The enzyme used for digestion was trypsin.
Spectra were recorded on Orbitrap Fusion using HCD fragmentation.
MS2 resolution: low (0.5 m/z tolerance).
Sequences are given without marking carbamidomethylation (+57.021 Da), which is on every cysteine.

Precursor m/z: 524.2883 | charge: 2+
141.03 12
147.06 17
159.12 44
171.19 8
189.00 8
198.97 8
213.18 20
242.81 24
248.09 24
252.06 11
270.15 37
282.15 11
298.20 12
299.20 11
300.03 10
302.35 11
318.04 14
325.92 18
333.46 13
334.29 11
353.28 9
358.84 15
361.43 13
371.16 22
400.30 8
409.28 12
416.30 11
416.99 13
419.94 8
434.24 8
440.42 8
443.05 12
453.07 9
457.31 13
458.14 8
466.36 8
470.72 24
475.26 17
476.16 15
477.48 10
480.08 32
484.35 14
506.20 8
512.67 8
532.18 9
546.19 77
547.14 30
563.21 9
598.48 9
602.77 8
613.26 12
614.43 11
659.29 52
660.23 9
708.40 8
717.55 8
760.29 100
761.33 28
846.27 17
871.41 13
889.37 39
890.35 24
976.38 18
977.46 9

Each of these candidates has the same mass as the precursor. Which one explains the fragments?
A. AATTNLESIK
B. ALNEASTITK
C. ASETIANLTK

Selected: C, ASETIANLTK.

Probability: 99%
What each peak is: 141.03 -> b2-H2O; 147.06 -> y1; 159.12 -> b2; 248.09 -> y2; 270.15 -> b3-H2O; 475.26 -> y4; 546.19 -> y5; 547.14 -> y5 iso1; 659.29 -> y6; 660.23 -> y6 iso1; 760.29 -> y7; 761.33 -> y7 iso1; 871.41 -> y8-H2O; 889.37 -> y8; 890.35 -> y8 iso1; 976.38 -> y9; 977.46 -> y9 iso1